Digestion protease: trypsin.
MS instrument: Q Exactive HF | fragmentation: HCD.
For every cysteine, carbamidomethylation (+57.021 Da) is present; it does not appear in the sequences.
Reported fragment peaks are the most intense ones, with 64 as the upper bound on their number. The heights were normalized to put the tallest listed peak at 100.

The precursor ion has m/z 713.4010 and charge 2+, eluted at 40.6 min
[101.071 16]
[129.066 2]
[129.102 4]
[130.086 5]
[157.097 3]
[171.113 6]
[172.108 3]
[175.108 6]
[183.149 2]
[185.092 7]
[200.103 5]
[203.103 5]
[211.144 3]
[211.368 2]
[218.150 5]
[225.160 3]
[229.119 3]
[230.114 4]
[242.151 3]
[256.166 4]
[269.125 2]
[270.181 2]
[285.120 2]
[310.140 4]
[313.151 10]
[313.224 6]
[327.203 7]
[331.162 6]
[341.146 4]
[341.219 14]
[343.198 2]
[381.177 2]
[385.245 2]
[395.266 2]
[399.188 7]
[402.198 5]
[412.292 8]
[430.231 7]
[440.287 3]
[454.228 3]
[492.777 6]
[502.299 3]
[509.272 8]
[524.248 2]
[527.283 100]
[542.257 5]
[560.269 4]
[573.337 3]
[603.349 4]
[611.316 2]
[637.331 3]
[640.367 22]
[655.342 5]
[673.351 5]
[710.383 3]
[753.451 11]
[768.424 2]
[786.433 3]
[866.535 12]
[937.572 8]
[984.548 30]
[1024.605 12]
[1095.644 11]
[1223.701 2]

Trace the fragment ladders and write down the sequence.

The precursor ion at m/z 713.4010 carries charge 2+, so its neutral mass is 1424.787 Da.

The y-ion series, read from the C-terminus, with a start of 19.018 (water plus a proton):
y2 218.150: +199.132 = a gap that may be A + K (this step gives no order)
y4 430.231: +212.081 = a gap that may be D + P (this step gives no order)
y5 527.283: +97.052 = P
y6 640.367: +113.084 = L/I
y7 753.451: +113.084 = L/I
y8 866.535: +113.084 = L/I
y9 937.572: +71.037 = A
y10 1024.605: +87.033 = S
y11 1095.644: +71.039 = A
y12 1223.701: +128.057 = Q
The last y ion falls 202.09 short of MH+, which corresponds to a gap that may be A + M, or T + T (this step gives no order)

Start at 1.007 (a proton) and follow the b series from the N-terminus:
b2 203.103: +202.096 = a gap that may be A + M, or T + T (this step gives no order)
b3 331.162: +128.059 = Q
b4 402.198: +71.036 = A
b6 560.269: +158.071 = a gap that may be A + S, or G + T (this step gives no order)
b7 673.351: +113.082 = L/I
b8 786.433: +113.082 = L/I

Result: [gap 202.096]QASALLLP[gap 212.081][gap 199.132], incomplete where a mass is shown. Any L could be I.

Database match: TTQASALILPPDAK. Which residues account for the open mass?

202.096: TT, 202.095 by calculation
212.081: PD, 212.080 by calculation
199.132: AK, 199.132 by calculation
The whole peptide comes to 1424.787 Da, against 1424.787 measured.

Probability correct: 0.99
Peak labels: 218.15 = y2; 430.23 = y4; 527.28 = y5; 640.37 = y6; 753.45 = y7; 866.54 = y8; 937.57 = y9; 1024.61 = y10; 1095.64 = y11; 1223.70 = y12; 203.10 = b2; 331.16 = b3; 402.20 = b4; 560.27 = b6; 673.35 = b7; 786.43 = b8; 129.10 = y1-H2O; 130.09 = y1-NH3; 509.27 = y5-H2O; 603.35 = y12-H2O^2+; 185.09 = b2-H2O; 313.15 = b3-H2O; 542.26 = b6-H2O; 655.34 = b7-H2O; 768.42 = b8-H2O; 175.11 = a2; 172.11 = int. QA-CO; 183.15 = int. LP-CO; 200.10 = int. QA; 211.14 = int. LP; 230.11 = int. TQ; 310.14 = int. PPD; 343.20 = int. ASAL; 381.18 = int. PPDA; 385.25 = int. SALI; 101.07 = imm(Q)